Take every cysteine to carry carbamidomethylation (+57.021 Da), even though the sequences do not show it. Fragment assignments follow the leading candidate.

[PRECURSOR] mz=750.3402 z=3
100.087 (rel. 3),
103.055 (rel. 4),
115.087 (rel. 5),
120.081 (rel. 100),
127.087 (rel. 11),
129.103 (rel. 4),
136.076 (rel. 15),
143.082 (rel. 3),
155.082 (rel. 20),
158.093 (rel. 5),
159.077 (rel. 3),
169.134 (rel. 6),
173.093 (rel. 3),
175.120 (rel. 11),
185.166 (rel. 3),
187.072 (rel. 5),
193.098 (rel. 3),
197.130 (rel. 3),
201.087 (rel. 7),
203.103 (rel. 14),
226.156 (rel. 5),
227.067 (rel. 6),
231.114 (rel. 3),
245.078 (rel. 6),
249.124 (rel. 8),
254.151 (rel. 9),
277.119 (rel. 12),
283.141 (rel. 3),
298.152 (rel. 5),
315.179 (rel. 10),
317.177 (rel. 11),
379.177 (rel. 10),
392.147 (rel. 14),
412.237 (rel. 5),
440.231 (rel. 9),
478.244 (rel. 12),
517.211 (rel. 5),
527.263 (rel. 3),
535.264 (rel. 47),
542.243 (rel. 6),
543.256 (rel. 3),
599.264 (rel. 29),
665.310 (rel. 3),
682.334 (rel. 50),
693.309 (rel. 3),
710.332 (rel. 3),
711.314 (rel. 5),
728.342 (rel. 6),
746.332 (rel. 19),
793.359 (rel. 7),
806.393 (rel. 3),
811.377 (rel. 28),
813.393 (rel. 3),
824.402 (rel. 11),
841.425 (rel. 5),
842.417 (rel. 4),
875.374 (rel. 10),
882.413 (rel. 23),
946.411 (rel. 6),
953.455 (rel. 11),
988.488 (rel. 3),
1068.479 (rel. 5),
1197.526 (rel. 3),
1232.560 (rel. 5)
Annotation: 115.087 int(AA-CO), 120.081 imm. F, 127.087 a2, 136.076 imm. Y, 143.082 int(AA), 155.082 b2, 158.093 y1-NH3, 159.077 int(DA-CO), 169.134 int(PV-CO), 173.093 int(AE-CO), 175.120 y1, 187.072 int(DA), 197.130 int(PV), 201.087 int(AE), 226.156 a3, 227.067 int(ED-H2O), 245.078 int(ED), 249.124 int(FE-CO), 254.151 b3, 277.119 int(FE), 315.179 y3-CH4SO, 379.177 y3, 392.147 int(FED), 412.237 a4, 440.231 b4, 478.244 y4-CH4SO, 527.263 b5, 535.264 y5-CH4SO, 542.243 y4, 599.264 y5, 682.334 y6-CH4SO, 710.332 b7-H2O, 711.314 b7-NH3, 728.342 b7, 746.332 y6, 811.377 y7-CH4SO, 824.402 b8-NH3, 841.425 b8, 875.374 y7, 882.413 y8-CH4SO, 946.411 y8, 953.455 y9-CH4SO, 988.488 b9, 1068.479 y10-CH4SO, 1197.526 y11-CH4SO, 1232.560 b11
Candidates, best first:
1. GPVWSNSLFEDAAEFGYGM(ox)R	very strong
Explained intensity: 87%
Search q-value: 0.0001
From protein: Pyruvate:ferredoxin (Flavodoxin) oxidoreductase (HMPREF9195_00206, A0AA87NRN2)
Protein positions: 875-894
Order taken from the database: G1-P2, N6-S7, E10-D11, G18-M19

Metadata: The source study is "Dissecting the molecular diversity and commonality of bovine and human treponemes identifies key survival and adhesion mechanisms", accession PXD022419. Conditions of this sample: organism: Treponema sp. T19; material: cell pellet. enzyme=trypsin. Data acquired on Q Exactive.